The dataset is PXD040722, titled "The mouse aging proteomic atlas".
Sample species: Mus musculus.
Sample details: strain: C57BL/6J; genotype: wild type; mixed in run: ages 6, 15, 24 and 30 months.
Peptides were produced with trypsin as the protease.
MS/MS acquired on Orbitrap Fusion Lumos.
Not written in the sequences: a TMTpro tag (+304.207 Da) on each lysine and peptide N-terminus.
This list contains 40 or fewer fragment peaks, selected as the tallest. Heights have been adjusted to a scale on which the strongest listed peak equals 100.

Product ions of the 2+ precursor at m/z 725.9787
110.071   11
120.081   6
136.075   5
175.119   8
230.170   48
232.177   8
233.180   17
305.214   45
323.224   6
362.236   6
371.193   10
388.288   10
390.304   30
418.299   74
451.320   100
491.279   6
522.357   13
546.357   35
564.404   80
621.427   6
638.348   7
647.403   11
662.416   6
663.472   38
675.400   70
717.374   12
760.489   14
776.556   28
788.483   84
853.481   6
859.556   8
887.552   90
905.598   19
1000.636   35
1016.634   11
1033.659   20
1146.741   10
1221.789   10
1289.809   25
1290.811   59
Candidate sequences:
1) LQELVLK (secure)
Chemical formula: C55[13C]14H121N11[15N]4O17
Error: +0.9 ppm
Intensity explained: 74%
Backbone bonds with an ion: 6 of 6
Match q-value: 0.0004
Protein's organism: Mus musculus
Stretches of unproven order: none
Identified fragments:
305.214 tag ion
371.193 internal-QEL
390.304 a1
418.299 b1
451.320 y1
546.357 b2
564.404 y2
647.403 a3
663.472 y3
675.400 b3
760.489 a4
776.556 y4
788.483 b4
859.556 a5
887.552 b5
905.598 y5
1000.636 b6
1016.634 y6-NH3
1033.659 y6